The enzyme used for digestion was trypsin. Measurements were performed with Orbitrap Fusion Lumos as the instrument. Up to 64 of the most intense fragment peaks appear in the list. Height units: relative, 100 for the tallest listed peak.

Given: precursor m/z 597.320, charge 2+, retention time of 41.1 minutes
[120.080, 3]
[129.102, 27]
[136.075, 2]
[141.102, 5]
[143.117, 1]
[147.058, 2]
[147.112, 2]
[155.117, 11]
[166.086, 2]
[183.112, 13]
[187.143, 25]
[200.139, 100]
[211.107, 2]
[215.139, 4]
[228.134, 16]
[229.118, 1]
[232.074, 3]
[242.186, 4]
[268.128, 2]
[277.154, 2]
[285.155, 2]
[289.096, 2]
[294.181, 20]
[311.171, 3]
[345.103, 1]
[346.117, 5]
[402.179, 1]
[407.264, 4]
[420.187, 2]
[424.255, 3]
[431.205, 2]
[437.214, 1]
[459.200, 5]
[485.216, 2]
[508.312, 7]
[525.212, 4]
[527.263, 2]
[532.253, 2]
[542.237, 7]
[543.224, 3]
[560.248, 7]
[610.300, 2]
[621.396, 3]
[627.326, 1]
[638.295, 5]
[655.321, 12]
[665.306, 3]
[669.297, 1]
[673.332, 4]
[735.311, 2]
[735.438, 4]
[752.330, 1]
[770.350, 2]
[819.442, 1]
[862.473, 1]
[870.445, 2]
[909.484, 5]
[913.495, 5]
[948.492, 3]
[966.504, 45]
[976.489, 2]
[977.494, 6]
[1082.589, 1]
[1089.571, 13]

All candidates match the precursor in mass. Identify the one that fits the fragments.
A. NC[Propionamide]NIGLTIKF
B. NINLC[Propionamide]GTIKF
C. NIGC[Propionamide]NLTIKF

Chosen: C (NIGC[Propionamide]NLTIKF).

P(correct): 90%
Marked peaks: 120.08 [immonium F]; 166.09 [y1+]; 187.14 [LT-CO internal]; 200.14 [a2+]; 211.11 [b2-NH3+]; 215.14 [LT internal]; 228.13 [b2+]; 232.07 [GC[Propionamide] internal]; 242.19 [IK internal]; 268.13 [b3-NH3+]; 277.15 [y2-NH3+]; 285.16 [b3+]; 289.10 [C[Propionamide]N internal]; 294.18 [y2+]; 346.12 [GC[Propionamide]N internal]; 402.18 [C[Propionamide]NL internal]; 407.26 [y3+]; 431.21 [a4+]; 459.20 [b4+]; 508.31 [y4+]; 621.40 [y5+]; 669.30 [b6-NH3+]; 735.44 [y6+]; 770.35 [b7-NH3+]; 909.48 [y7+]; 948.49 [y8-H2O+]; 966.50 [y8+]